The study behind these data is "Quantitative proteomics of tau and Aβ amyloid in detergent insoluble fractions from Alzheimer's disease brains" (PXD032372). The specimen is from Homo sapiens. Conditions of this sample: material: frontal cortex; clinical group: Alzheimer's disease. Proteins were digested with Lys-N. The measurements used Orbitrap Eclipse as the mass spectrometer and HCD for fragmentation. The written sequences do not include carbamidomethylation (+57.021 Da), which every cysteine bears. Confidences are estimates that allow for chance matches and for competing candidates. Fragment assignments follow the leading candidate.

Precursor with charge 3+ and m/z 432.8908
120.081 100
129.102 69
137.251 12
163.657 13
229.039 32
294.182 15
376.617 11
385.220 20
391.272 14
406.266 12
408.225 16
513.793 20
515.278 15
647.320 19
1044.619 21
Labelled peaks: 120.081 is b2-H2O++, 294.182 is y2, 385.220 is b3, 408.225 is y3, 647.320 is b5
Candidate: KQQFDLENKF
Estimated probability: 0.90
Modifications: none
Chemical formula: C59H89N15O18
Protein match: Phosphoglucomutase-1 (PGM1, P36871)
Species: Homo sapiens
Measured neutral mass: 1295.651 Da
Order taken from the database: K1-Q3, F4-D5, L6-E7, K9-F10